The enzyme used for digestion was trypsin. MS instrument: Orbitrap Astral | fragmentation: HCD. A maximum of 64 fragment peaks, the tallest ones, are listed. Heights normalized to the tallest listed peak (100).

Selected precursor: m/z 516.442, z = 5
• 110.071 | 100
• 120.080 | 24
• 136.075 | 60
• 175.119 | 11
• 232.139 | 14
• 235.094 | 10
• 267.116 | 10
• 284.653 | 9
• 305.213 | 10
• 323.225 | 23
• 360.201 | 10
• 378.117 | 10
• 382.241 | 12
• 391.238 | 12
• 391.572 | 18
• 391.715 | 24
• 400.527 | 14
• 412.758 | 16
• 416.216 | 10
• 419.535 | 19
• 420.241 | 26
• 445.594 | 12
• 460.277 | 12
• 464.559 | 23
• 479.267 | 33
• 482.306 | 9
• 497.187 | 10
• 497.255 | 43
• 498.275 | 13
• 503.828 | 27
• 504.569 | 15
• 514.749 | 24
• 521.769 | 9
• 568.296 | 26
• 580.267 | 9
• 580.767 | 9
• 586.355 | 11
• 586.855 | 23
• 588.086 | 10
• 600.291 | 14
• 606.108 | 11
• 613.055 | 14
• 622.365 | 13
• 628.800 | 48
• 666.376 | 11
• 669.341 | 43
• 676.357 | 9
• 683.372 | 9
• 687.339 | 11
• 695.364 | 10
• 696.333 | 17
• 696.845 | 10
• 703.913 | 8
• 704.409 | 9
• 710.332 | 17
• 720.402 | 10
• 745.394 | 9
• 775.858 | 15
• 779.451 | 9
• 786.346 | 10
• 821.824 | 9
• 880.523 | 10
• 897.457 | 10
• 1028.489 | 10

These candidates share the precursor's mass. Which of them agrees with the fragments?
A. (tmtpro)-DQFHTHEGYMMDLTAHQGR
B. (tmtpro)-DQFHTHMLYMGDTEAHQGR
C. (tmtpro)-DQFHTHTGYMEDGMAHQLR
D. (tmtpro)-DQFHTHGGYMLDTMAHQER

A
b and y ions matched to peaks: 20 for A, 8 for B, 5 for C and 3 for D.

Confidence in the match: near certain, 99%
Assignments:
imm. H: 110.071
imm. F: 120.080
imm. Y: 136.075
y1: 175.119
y2: 232.139
y5^2+: 284.653
intact tag: 305.213
y3: 360.201
int(MMD): 378.117
y7^2+: 391.715
b7^3+: 400.527
b8^3+: 419.535
b1: 420.241
y4: 497.255
y9^2+: 514.749
y5: 568.296
y10^2+: 580.267
y10^2+ isotope: 580.767
b7^2+: 600.291
b8^2+: 628.800
y6: 669.341
b3: 695.364
b9^2+: 710.332
b10^2+: 775.858
y8: 897.457
y9: 1028.489